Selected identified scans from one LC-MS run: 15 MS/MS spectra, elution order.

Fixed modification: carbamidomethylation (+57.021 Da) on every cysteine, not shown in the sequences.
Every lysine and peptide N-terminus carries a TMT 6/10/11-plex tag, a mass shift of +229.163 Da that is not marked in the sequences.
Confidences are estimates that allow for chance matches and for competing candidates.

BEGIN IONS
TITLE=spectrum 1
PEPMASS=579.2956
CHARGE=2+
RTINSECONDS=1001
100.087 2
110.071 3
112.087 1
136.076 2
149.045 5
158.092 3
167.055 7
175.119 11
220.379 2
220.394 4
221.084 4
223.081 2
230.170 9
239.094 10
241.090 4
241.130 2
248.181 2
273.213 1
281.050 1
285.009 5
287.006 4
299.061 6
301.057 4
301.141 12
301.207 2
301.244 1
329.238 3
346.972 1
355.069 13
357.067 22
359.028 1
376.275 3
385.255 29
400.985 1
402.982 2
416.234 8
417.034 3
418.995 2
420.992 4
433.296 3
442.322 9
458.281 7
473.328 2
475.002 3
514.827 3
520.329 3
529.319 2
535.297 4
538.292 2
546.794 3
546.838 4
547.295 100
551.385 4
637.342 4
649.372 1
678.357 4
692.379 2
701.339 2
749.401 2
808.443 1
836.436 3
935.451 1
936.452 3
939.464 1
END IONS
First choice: ADLYGSM[+15.9949]R
Probability: 90%
Interpreted peaks: 175.119 [y_1]; 301.207 [b_1]; 416.234 [b_2]; 529.319 [b_3]; 692.379 [b_4]; 749.401 [b_5]; 836.436 [b_6]; 158.092 [y_1-NH3]; 678.357 [y_6-CH4SO]; 273.213 [a_1]; 808.443 [a_6]; 547.295 [precursor-CH4SO(2+)]; 112.087 [imm. R-NH3]; 136.076 [imm. Y]; 230.170 [intact tag]

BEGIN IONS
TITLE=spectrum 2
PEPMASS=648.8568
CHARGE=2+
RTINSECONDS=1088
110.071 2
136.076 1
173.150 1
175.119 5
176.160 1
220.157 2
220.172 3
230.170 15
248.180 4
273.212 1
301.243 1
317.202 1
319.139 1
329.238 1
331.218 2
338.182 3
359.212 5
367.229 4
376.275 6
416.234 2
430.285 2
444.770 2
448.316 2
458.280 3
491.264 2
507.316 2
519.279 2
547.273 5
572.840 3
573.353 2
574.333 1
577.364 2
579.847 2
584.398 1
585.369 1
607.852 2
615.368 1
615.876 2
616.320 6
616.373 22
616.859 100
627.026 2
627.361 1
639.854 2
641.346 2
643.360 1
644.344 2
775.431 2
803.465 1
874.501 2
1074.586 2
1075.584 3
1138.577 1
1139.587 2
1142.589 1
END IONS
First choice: EVGQM[+15.9949]MK
Probability: 85%
Close rivals: something unlisted (15%)
Interpreted peaks: 376.275 [y_1]; 507.316 [y_2]; 359.212 [b_1]; 458.280 [b_2]; 643.360 [b_4]; 775.431 [y_5-CH4SO]; 874.501 [y_6-CH4SO]; 331.218 [a_1]; 430.285 [a_2]; 615.368 [a_4]; 616.859 [precursor-CH4SO(2+)]; 639.854 [precursor-H2O(2+)]; 230.170 [intact tag]

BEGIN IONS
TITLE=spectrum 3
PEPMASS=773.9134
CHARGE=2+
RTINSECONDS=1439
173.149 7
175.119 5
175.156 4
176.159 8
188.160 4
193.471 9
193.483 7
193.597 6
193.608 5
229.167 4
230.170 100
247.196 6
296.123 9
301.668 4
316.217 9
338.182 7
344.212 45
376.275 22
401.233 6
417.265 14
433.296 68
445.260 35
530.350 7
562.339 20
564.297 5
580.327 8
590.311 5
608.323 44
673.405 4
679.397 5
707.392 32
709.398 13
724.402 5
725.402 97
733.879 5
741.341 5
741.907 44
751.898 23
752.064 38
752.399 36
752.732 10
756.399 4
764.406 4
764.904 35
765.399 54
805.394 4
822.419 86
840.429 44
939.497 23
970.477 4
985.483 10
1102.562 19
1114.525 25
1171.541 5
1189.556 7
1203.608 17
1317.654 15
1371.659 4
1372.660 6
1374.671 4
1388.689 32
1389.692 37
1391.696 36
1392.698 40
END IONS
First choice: NTYVDYEGK
Probability: 99%
Interpreted peaks: 376.275 [y_1]; 433.296 [y_2]; 562.339 [y_3]; 725.402 [y_4]; 840.429 [y_5]; 939.497 [y_6]; 1102.562 [y_7]; 1203.608 [y_8]; 344.212 [b_1]; 445.260 [b_2]; 608.323 [b_3]; 707.392 [b_4]; 822.419 [b_5]; 985.483 [b_6]; 1114.525 [b_7]; 1171.541 [b_8]; 590.311 [b_3-H2O]; 805.394 [b_5-NH3]; 316.217 [a_1]; 417.265 [a_2]; 580.327 [a_3]; 679.397 [a_4]; 764.904 [precursor-H2O(2+)]; 765.399 [precursor-NH3(2+)]; 230.170 [intact tag]

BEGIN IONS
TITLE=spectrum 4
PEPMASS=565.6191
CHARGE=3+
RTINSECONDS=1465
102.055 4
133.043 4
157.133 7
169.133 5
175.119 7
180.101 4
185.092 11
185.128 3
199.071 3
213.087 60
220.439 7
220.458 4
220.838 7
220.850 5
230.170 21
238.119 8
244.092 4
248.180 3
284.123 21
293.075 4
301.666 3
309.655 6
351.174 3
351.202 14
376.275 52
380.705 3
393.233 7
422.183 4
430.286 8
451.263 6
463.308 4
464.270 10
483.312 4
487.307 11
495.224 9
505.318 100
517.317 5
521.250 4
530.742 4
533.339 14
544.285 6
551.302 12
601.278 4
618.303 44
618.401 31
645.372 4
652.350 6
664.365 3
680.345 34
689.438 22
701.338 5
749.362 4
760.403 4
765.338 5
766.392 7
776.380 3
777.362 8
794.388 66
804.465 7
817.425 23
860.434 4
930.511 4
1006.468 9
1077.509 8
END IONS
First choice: SISQDGLM[+15.9949]PVCSR
Probability: 99%
Interpreted peaks: 175.119 [y_1]; 422.183 [y_3]; 521.250 [y_4]; 618.303 [y_5]; 309.655 [y_5(2+)]; 765.338 [y_6]; 430.286 [b_2]; 517.317 [b_3]; 645.372 [b_4]; 760.403 [b_5]; 817.425 [b_6]; 930.511 [b_7]; 601.278 [y_5-NH3]; 701.338 [y_6-CH4SO]; 544.285 [precursor-CH4SO(3+)]; 133.043 [imm. C(cam)]; 230.170 [intact tag]

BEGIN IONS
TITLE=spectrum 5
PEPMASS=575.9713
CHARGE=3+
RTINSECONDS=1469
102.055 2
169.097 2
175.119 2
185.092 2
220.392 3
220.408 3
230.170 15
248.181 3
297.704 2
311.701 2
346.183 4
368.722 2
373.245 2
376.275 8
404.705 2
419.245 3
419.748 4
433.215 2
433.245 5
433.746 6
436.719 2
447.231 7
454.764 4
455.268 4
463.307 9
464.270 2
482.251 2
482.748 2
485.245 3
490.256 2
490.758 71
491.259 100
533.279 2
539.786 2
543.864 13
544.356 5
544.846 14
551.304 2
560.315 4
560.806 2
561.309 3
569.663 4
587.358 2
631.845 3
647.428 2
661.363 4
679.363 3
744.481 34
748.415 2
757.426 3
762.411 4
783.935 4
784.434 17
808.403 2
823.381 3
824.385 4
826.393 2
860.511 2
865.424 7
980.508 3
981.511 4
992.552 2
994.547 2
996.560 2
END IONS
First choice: AYSQEGVTTLTGGGR
Probability: 90%
Interpreted peaks: 175.119 [y_1]; 346.183 [y_4]; 447.231 [y_5]; 560.315 [y_6]; 661.363 [y_7]; 762.411 [y_8]; 464.270 [b_2]; 551.304 [b_3]; 679.363 [b_4]; 808.403 [b_5]; 865.424 [b_6]; 102.055 [imm. E]; 230.170 [intact tag]

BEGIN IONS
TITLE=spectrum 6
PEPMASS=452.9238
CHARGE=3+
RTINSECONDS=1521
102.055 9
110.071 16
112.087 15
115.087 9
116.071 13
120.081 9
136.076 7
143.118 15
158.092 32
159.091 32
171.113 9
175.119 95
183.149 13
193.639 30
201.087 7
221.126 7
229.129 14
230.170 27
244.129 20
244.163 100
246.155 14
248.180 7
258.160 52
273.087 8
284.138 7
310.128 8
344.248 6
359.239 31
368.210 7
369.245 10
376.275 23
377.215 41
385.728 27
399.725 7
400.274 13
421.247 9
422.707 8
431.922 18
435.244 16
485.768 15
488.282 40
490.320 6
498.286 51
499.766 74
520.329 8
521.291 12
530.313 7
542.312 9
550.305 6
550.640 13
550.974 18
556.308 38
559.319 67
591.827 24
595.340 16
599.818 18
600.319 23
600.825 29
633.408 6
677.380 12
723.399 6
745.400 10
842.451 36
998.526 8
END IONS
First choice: REPWAEIAR
Probability: 99%
Interpreted peaks: 175.119 [y_1]; 246.155 [y_2]; 359.239 [y_3]; 488.282 [y_4]; 559.319 [y_5]; 745.400 [y_6]; 842.451 [y_7]; 193.639 [b_1(2+)]; 258.160 [b_2(2+)]; 399.725 [b_4(2+)]; 435.244 [b_5(2+)]; 998.526 [b_6]; 499.766 [b_6(2+)]; 556.308 [b_7(2+)]; 591.827 [b_8(2+)]; 158.092 [y_1-NH3]; 229.129 [y_2-NH3]; 498.286 [b_2-NH3]; 595.340 [b_3-NH3]; 201.087 [internal AE]; 284.138 [internal PW]; 102.055 [imm. E]; 112.087 [imm. R-NH3]; 159.091 [imm. W]; 230.170 [intact tag]

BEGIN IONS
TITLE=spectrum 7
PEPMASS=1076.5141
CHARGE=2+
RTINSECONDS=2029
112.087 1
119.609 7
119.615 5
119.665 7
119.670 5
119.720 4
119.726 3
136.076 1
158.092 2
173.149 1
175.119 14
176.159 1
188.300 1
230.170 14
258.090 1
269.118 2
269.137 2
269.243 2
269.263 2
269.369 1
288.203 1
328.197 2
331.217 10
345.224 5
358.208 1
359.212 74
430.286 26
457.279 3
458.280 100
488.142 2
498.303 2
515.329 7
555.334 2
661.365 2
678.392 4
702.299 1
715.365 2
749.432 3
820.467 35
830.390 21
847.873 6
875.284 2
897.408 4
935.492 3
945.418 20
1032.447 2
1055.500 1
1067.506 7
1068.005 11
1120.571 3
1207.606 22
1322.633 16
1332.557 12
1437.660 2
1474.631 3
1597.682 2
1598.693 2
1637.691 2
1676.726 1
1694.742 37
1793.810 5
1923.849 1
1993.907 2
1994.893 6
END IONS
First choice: EVPCDDSGQDAAYGLGLR
Probability: 99%
Interpreted peaks: 175.119 [y_1]; 288.203 [y_2]; 345.224 [y_3]; 515.329 [y_5]; 678.392 [y_6]; 749.432 [y_7]; 820.467 [y_8]; 935.492 [y_9]; 1120.571 [y_11]; 1207.606 [y_12]; 1322.633 [y_13]; 1437.660 [y_14]; 1597.682 [y_15]; 847.873 [y_16(2+)]; 1793.810 [y_17]; 897.408 [y_17(2+)]; 359.212 [b_1]; 458.280 [b_2]; 555.334 [b_3]; 715.365 [b_4]; 830.390 [b_5]; 945.418 [b_6]; 1032.447 [b_7]; 1332.557 [b_10]; 1474.631 [b_12]; 1637.691 [b_13]; 158.092 [y_1-NH3]; 328.197 [y_3-NH3]; 498.303 [y_5-NH3]; 661.365 [y_6-NH3]; 331.217 [a_1]; 430.286 [a_2]; 1067.506 [precursor-H2O(2+)]; 1068.005 [precursor-NH3(2+)]; 258.090 [internal PC]; 488.142 [internal PCDD]; 112.087 [imm. R-NH3]; 136.076 [imm. Y]; 230.170 [intact tag]; 1598.693 [y_15 isotope]

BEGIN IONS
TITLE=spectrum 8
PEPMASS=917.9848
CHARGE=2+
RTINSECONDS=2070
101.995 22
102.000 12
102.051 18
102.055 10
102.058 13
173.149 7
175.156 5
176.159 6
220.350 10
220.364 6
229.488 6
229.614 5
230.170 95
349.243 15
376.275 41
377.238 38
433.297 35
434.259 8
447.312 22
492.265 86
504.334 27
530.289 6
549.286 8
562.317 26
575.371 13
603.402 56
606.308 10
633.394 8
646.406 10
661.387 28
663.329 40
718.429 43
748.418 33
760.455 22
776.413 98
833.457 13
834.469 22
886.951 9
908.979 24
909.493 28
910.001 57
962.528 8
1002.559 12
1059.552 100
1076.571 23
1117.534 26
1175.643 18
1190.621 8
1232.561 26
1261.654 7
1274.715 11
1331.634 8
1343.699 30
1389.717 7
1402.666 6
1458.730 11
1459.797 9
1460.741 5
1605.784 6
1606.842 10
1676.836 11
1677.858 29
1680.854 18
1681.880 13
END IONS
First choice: FDGGGIPEDDVAGK
Probability: 99%
Interpreted peaks: 376.275 [y_1]; 433.297 [y_2]; 504.334 [y_3]; 603.402 [y_4]; 718.429 [y_5]; 833.457 [y_6]; 1059.552 [y_8]; 1343.699 [y_12]; 1458.730 [y_13]; 377.238 [b_1]; 492.265 [b_2]; 549.286 [b_3]; 606.308 [b_4]; 663.329 [b_5]; 776.413 [b_6]; 1117.534 [b_9]; 1232.561 [b_10]; 1331.634 [b_11]; 1402.666 [b_12]; 349.243 [a_1]; 748.418 [a_6]; 908.979 [precursor-H2O(2+)]; 102.055 [imm. E]; 230.170 [intact tag]
Looks chimeric with: FGQVVNQGMAQAK [z=2] - 434.259 [b_2]; 447.312 [y_2]; 562.317 [b_3]; 575.371 [y_3]; 646.406 [y_4]; 661.387 [b_4]; 760.455 [b_5]; 834.469 [y_6]; 962.528 [y_7]; 1002.559 [b_7]; 1076.571 [y_8]; 1175.643 [y_9]; 1190.621 [b_9]; 1261.654 [b_10]; 1274.715 [y_10]; 1389.717 [b_11]; 1460.741 [b_12]

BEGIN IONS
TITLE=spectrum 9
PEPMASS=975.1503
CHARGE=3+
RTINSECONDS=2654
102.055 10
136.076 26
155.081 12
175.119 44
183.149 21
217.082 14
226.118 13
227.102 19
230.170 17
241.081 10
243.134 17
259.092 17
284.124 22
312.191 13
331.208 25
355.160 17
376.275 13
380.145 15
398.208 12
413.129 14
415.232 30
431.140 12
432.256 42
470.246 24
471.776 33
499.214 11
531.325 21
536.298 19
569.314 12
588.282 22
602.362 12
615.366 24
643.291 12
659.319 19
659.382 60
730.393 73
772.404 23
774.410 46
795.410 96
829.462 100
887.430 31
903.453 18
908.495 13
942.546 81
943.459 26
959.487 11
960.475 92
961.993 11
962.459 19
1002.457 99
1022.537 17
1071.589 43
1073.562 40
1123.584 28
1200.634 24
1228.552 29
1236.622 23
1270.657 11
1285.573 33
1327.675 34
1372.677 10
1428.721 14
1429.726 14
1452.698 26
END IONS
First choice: ENDAIDDPEGPLTGFTNLPEVSHAR
Probability: 99%
Interpreted peaks: 175.119 [y_1]; 470.246 [y_4]; 569.314 [y_5]; 795.410 [y_7]; 398.208 [y_7(2+)]; 908.495 [y_8]; 1022.537 [y_9]; 1123.584 [y_10]; 1270.657 [y_11]; 1327.675 [y_12]; 1428.721 [y_13]; 588.282 [b_3]; 659.319 [b_4]; 772.404 [b_5]; 887.430 [b_6]; 1002.457 [b_7]; 1228.552 [b_9]; 1285.573 [b_10]; 284.124 [internal PEG]; 312.191 [internal PLT]; 102.055 [imm. E]; 230.170 [intact tag]; 1429.726 [y_13 isotope]

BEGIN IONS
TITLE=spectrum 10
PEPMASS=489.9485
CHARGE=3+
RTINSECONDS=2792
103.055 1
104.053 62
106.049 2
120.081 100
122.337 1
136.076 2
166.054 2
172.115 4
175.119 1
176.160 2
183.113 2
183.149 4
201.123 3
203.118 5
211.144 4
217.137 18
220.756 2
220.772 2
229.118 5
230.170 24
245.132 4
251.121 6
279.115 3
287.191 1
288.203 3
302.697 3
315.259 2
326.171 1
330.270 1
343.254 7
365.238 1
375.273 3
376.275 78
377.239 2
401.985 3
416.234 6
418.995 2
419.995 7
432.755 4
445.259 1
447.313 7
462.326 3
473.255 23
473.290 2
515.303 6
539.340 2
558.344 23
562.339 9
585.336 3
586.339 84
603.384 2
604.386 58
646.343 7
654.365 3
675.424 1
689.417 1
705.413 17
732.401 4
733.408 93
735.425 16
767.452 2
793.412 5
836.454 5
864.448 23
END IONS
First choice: GEGLFMLDK
Probability: 99%
Interpreted peaks: 376.275 [y_1]; 604.386 [y_3]; 302.697 [y_3(2+)]; 735.425 [y_4]; 287.191 [b_1]; 416.234 [b_2]; 473.255 [b_3]; 586.339 [b_4]; 733.408 [b_5]; 864.448 [b_6]; 473.290 [y_2-H2O]; 445.259 [a_3]; 558.344 [a_4]; 705.413 [a_5]; 836.454 [a_6]; 201.123 [internal LD-CO]; 217.137 [internal ML-CO]; 229.118 [internal LD]; 245.132 [internal ML]; 251.121 [internal FM-CO]; 279.115 [internal FM]; 104.053 [imm. M]; 120.081 [imm. F]; 230.170 [intact tag]

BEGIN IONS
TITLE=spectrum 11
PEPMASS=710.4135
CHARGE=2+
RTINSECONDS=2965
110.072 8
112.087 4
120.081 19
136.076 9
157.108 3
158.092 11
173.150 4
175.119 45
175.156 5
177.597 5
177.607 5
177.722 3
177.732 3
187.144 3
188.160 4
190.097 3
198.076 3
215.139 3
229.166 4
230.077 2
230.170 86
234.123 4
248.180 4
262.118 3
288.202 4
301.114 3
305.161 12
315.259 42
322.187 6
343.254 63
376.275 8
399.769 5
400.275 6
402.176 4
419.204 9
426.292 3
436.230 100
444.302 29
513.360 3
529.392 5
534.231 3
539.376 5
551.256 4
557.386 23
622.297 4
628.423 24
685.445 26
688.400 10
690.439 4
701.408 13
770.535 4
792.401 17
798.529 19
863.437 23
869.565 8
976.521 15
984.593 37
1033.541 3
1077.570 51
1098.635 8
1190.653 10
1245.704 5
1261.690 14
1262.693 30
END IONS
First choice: ITLAGLADNFR
Probability: 99%
Interpreted peaks: 175.119 [y_1]; 322.187 [y_2]; 436.230 [y_3]; 551.256 [y_4]; 622.297 [y_5]; 792.401 [y_7]; 863.437 [y_8]; 976.521 [y_9]; 1077.570 [y_10]; 343.254 [b_1]; 444.302 [b_2]; 557.386 [b_3]; 628.423 [b_4]; 685.445 [b_5]; 798.529 [b_6]; 869.565 [b_7]; 984.593 [b_8]; 1098.635 [b_9]; 1245.704 [b_10]; 157.108 [y_1-H2O]; 158.092 [y_1-NH3]; 305.161 [y_2-NH3]; 419.204 [y_3-NH3]; 534.231 [y_4-NH3]; 426.292 [b_2-H2O]; 539.376 [b_3-H2O]; 315.259 [a_1]; 529.392 [a_3]; 770.535 [a_6]; 701.408 [precursor-H2O(2+)]; 187.144 [internal TL-CO]; 215.139 [internal TL]; 230.077 [internal DN]; 234.123 [internal NF-CO]; 262.118 [internal NF]; 301.114 [internal ADN]; 112.087 [imm. R-NH3]; 120.081 [imm. F]; 230.170 [intact tag]

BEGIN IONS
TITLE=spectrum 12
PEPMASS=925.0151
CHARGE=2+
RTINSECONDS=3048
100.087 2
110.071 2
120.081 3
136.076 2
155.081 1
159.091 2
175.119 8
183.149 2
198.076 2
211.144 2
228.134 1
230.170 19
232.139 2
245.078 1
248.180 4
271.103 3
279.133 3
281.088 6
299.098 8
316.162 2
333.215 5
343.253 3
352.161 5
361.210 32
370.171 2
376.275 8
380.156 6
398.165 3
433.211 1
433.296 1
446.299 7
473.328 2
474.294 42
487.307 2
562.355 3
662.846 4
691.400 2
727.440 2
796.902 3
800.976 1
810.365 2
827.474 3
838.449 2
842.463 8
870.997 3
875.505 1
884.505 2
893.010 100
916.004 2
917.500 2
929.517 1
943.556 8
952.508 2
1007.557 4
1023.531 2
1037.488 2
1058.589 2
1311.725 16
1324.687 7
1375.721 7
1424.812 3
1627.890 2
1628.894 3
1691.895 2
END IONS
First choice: MLPGVDGLTIVTTM[+15.9949]R
Probability: 90%
Interpreted peaks: 175.119 [y_1]; 1007.557 [y_9]; 1375.721 [y_13]; 361.210 [b_1]; 474.294 [b_2]; 727.440 [b_5]; 842.463 [b_6]; 943.556 [y_9-CH4SO]; 1058.589 [y_10-CH4SO]; 1311.725 [y_13-CH4SO]; 1424.812 [y_14-CH4SO]; 333.215 [a_1]; 446.299 [a_2]; 893.010 [precursor-CH4SO(2+)]; 916.004 [precursor-H2O(2+)]; 230.170 [intact tag]

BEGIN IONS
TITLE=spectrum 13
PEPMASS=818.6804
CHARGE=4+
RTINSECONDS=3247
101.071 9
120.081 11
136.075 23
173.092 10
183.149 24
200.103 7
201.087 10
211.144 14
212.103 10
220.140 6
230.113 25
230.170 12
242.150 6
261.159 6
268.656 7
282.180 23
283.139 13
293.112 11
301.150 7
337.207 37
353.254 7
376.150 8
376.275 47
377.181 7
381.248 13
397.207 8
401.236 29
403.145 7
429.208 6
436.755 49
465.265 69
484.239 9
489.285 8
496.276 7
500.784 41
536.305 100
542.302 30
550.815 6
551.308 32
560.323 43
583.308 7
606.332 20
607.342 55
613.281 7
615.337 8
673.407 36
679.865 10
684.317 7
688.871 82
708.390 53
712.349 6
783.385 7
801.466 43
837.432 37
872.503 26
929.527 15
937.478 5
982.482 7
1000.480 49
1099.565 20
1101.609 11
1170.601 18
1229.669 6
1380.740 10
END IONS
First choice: STAALQAGATQFIAESDPIAVYETACK
Probability: 99%
Interpreted peaks: 376.275 [y_1]; 536.305 [y_2]; 268.656 [y_2(2+)]; 607.342 [y_3]; 708.390 [y_4]; 837.432 [y_5]; 1099.565 [y_7]; 1170.601 [y_8]; 1380.740 [y_10]; 489.285 [b_3]; 560.323 [b_4]; 673.407 [b_5]; 801.466 [b_6]; 872.503 [b_7]; 929.527 [b_8]; 1101.609 [b_10]; 1229.669 [b_11]; 982.482 [y_6-H2O]; 783.385 [y_12-NH3(2+)]; 173.092 [internal TA]; 183.149 [internal PI-CO]; 200.103 [internal QA]; 201.087 [internal AE]; 211.144 [internal PI]; 212.103 [internal TQ-H2O]; 230.113 [internal TQ]; 242.150 [internal LQ]; 261.159 [internal FI]; 282.180 [internal PIA]; 283.139 [internal ATQ-H2O]; 293.112 [internal YE]; 301.150 [internal ATQ]; 377.181 [internal TQF]; 381.248 [internal PIAV]; 397.207 [internal DPIA]; 403.145 [internal AESD]; 101.071 [imm. Q]; 120.081 [imm. F]; 136.075 [imm. Y]; 230.170 [intact tag]

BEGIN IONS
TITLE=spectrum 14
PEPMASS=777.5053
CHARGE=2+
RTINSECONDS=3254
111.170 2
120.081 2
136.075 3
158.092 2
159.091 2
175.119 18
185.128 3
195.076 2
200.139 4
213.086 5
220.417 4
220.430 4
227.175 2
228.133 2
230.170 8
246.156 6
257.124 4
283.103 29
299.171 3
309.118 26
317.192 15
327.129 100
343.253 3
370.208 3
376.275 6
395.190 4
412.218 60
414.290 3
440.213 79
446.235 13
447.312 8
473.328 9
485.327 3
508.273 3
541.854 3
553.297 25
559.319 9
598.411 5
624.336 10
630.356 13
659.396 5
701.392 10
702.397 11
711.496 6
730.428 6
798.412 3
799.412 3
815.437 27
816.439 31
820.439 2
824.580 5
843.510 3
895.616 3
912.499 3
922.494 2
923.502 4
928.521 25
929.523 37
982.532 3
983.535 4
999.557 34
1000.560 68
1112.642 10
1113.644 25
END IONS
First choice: LAALLIAPDAK
Probability: 90%
Interpreted peaks: 376.275 [y_1]; 447.312 [y_2]; 659.396 [y_4]; 730.428 [y_5]; 843.510 [y_6]; 343.253 [b_1]; 414.290 [b_2]; 485.327 [b_3]; 598.411 [b_4]; 711.496 [b_5]; 824.580 [b_6]; 895.616 [b_7]; 230.170 [intact tag]

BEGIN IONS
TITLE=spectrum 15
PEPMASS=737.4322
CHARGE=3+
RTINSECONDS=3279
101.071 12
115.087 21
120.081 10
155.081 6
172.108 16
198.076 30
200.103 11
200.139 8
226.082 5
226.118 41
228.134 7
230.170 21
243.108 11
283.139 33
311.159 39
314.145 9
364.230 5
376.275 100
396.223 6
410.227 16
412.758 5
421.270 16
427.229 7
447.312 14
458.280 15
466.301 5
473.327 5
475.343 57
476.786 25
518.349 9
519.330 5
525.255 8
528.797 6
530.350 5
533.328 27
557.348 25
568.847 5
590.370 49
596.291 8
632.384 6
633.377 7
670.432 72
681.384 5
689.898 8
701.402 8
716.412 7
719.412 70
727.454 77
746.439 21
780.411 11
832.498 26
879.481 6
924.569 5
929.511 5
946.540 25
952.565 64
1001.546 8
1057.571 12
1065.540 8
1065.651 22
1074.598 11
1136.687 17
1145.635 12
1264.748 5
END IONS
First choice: LDVLGPQIAQNLEDVK
Probability: 99%
Interpreted peaks: 376.275 [y_1]; 475.343 [y_2]; 590.370 [y_3]; 719.412 [y_4]; 832.498 [y_5]; 946.540 [y_6]; 1074.598 [y_7]; 1145.635 [y_8]; 458.280 [b_2]; 557.348 [b_3]; 670.432 [b_4]; 727.454 [b_5]; 952.565 [b_7]; 1065.651 [b_8]; 1136.687 [b_9]; 1264.748 [b_10]; 701.402 [y_4-H2O]; 929.511 [y_6-NH3]; 1057.571 [y_7-NH3]; 528.797 [y_7-H2O(2+)]; 924.569 [a_7]; 155.081 [internal GP]; 172.108 [internal AQ-CO]; 200.103 [internal AQ]; 200.139 [internal NL-CO]; 226.118 [internal PQ]; 228.134 [internal NL]; 243.108 [internal QN]; 283.139 [internal GPQ]; 314.145 [internal AQN]; 396.223 [internal LGPQ]; 427.229 [internal IAQN]; 101.071 [imm. Q]; 230.170 [intact tag]

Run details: The sample was prepared from Oceanidesulfovibrio marinus. Sample conditions: run type: fraction series; strain: CS1; material: cells. The proteins had been digested by trypsin. The spectra come from Q Exactive Plus, and fragmentation was by HCD.